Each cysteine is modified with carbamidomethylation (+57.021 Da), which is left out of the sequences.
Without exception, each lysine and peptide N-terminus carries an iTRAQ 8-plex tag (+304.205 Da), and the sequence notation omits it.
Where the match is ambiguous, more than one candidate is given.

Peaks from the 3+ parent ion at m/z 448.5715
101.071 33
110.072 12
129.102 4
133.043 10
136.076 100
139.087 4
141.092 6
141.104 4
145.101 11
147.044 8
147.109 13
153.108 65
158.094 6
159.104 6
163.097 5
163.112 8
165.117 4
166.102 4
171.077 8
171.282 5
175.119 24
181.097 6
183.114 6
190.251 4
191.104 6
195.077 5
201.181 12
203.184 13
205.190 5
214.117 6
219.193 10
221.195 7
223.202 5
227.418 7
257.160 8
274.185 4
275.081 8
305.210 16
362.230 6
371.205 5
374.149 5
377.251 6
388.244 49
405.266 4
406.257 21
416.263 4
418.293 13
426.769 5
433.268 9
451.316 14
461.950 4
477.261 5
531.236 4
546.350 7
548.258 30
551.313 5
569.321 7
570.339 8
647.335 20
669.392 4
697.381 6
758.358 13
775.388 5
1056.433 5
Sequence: TYQVCNVR (0.99)
Theoretical neutral mass: 1342.6970 Da
Precursor error: -3.2 ppm
Share of listed intensity explained: 45%
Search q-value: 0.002
Measured neutral mass: 1342.693 Da
Residues the ladder does not order: C5-N6
Annotated peaks: 175.119 y(1), 274.185 y(2), 548.258 y(4), 647.335 y(5), 775.388 y(6), 406.257 b(1), 569.321 b(2), 697.381 b(3), 158.094 y(1)-NH3, 257.160 y(2)-NH3, 371.205 y(3)-NH3, 531.236 y(4)-NH3, 758.358 y(6)-NH3, 551.313 b(2)-H2O, 669.392 a(3), 374.149 int VCN, 101.071 Imm-Q, 133.043 Imm-C(cam), 136.076 Imm-Y, 305.210 cleaved tag

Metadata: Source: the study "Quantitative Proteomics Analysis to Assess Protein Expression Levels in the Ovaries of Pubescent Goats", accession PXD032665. The material is from Capra hircus. Sample details: strain: Anhui white goat; material: ovary; itraq mix: prepubertal and pubertal ovaries. Proteins were proteolysed with trypsin. The instrument used was Q Exactive HF.